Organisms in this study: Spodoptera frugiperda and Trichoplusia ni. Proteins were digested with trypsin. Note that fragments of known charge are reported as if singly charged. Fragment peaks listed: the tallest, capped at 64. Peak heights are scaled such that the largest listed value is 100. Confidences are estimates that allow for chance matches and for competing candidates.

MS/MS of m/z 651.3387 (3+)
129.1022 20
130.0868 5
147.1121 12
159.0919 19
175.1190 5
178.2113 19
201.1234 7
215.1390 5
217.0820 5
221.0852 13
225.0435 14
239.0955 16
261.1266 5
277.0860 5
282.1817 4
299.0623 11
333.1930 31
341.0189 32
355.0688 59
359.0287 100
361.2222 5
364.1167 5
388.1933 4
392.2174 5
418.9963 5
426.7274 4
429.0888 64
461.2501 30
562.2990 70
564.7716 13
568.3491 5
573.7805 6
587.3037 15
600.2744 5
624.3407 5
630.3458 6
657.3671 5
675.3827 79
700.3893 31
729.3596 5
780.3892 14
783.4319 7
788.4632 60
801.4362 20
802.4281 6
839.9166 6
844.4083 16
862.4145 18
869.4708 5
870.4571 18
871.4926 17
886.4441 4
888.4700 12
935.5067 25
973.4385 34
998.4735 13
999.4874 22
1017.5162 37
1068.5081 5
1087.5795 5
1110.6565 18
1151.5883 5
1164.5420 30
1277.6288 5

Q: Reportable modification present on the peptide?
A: Yes, the peptide has oxidation on M10.

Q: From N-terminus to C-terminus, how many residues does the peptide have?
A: Residues: 17.

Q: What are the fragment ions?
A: 147.1121 (y1 +K), 333.1930 (y2 +W), 461.2501 (y4 +GA), 562.2990 (y5 +T), 675.3827 (y6 +L), 788.4632 (y7 +L), 935.5067 (y8 +M(+15.99)), 1151.5883 (y10 +SE), 587.3037 (b5), 700.3893 (b6 +L), 801.4362 (b7 +T), 888.4700 (b8 +S), 1017.5162 (b9 +E), 1164.5420 (b10 +M(+15.99)), 1277.6288 (b11 +L), 129.1022 (y1-H2O), 130.0868 (y1-NH3), 657.3671 (y6-H2O), 1087.5795 (y10-CH4SO), 783.4319 (b7-H2O), 392.2174 (b7-H2O++), 870.4571 (b8-H2O), 999.4874 (b9-H2O), 215.1390 (LT internal), 217.0820 (TD internal), 261.1266 (M(+15.99)L internal), 277.0860 (EM(+15.99) internal), 364.1167 (SEM(+15.99) internal), 159.0919 (immonium W)

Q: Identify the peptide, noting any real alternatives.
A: KLETDLTSEM(+15.99)LLTGAWK, probability 99%

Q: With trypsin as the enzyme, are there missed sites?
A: After K1; 1 in total.